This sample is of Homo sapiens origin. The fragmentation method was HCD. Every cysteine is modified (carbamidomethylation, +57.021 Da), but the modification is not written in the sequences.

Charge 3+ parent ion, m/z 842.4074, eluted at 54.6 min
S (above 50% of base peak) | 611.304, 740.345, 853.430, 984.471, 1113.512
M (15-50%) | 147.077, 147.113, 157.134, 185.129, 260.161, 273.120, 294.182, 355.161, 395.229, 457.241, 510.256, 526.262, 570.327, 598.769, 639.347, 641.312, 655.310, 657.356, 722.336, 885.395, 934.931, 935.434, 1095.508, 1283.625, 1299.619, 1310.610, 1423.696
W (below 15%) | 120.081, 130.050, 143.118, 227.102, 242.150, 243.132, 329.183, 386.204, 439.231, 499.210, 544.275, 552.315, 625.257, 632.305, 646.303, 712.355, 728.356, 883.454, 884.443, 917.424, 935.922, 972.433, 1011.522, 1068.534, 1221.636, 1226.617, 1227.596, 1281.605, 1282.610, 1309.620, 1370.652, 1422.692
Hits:
1. AIGSQLSPEQGSSGIEMLETDTFK: 0.99
Mods: none; Molecular formula: C107H173N27O41S; Monoisotopic mass: 2524.2003 Da; Error: +0.0 ppm; Species: Homo sapiens; Order not shown by the fragments: P8-E9
Identified fragments: y1 (147.113), y2 (294.182), y3 (395.229), y4 (510.256), y5 (611.304), y6 (740.345), y7 (853.430), y8 (984.471), y9 (1113.512), y11 (1283.625), y12 (1370.652), y17^2 (934.931), y23^2 (1227.596), b2 (185.129), b3 (242.150), b4 (329.183), b5 (457.241), b6 (570.327), b7 (657.356), b9 (883.454), b10 (1011.522), b11 (1068.534), b14 (1299.619), y6-H2O (722.336), y9-H2O (1095.508), b5-H2O (439.231), b6-H2O (552.315), b7-H2O (639.347), b14-H2O (1281.605), a2 (157.134), int(PE) (227.102), int(IE) (243.132), int(GSQ) (273.120), int(PEQ) (355.161), int(IGSQ) (386.204), immonium F (120.081), y17^2 M+1 (935.434), b14-H2O M+1 (1282.610)